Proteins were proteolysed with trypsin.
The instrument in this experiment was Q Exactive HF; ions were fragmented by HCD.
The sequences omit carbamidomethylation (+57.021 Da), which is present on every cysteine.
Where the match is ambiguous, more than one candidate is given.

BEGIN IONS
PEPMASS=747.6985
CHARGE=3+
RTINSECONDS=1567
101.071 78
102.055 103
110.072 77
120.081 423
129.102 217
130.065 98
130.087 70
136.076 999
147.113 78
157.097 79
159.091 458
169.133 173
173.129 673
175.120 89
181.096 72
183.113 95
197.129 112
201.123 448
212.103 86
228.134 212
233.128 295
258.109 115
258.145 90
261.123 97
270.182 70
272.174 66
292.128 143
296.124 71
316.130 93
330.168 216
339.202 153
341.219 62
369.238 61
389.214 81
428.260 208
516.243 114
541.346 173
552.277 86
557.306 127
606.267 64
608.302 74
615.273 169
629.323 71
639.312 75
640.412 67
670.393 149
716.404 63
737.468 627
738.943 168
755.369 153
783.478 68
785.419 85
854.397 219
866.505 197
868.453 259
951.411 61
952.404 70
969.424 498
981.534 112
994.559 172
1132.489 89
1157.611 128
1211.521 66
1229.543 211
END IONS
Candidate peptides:
1. SLEWIGVINPYN(+0.98)GGTSYNQK (confidence 0.99)
Modified residues: deamidation on N12
Elemental formula: C101H149N25O33
Error: -0.6 ppm
Share of listed intensity explained: 59%
Backbone bonds with an ion: 13 of 19
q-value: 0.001
Neutral mass: 2240.074 Da
Peak assignments: y1 147.113 | y3 389.214 | y4 552.277 | y5 639.312 | y8 854.397 | y9 969.424 | y10 1132.489 | y11 1229.543 | y11²⁺ 615.273 | b2 201.123 | b3 330.168 | b4 516.243 | b5 629.323 | b7 785.419 | y1-H2O 129.102 | y1-NH3 130.087 | y2-NH3 258.145 | y9-H2O 951.411 | y9-NH3 952.404 | y11-H2O 1211.521 | y11-H2O²⁺ 606.267 | b2-H2O 183.113 | a2 173.129 | int. GV 157.097 | int. NP 212.103 | int. IN 228.134 | int. PY-CO 233.128 | int. PY 261.123 | int. IGV 270.182 | int. EW 316.130 | Q immonium 101.071 | E immonium 102.055 | Y immonium 136.076 | W immonium 159.091